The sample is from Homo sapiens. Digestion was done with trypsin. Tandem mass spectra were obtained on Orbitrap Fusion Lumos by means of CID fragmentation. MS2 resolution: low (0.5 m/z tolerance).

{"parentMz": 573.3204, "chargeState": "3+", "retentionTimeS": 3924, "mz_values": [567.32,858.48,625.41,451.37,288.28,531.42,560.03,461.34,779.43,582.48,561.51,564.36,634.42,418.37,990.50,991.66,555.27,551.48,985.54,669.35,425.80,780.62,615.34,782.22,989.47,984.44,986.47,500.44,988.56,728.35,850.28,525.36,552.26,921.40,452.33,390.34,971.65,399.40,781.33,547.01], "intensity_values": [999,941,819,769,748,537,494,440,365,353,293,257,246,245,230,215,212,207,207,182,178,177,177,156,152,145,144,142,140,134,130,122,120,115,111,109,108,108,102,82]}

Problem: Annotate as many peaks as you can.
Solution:
- y1, 451.37
- y2, 582.48
- y3, 669.35
- y4²⁺, 399.40
- b4, 779.43
- b6, 921.40
- b6²⁺, 461.34
- b7²⁺, 525.36
- b9²⁺, 634.42
- y2-H2O, 564.36
- b8-H2O²⁺, 560.03
- b9-H2O²⁺, 625.41
- b5²⁺ or y5-H2O²⁺, 425.80
- prec-H2O³⁺, 567.32
- y1 13C, 452.33
- b4 13C, 780.62

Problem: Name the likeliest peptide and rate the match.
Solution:
- (+304.21)-TMELAAQSMK(+304.21) [99%]

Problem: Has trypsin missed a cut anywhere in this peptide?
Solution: Missed sites: 0.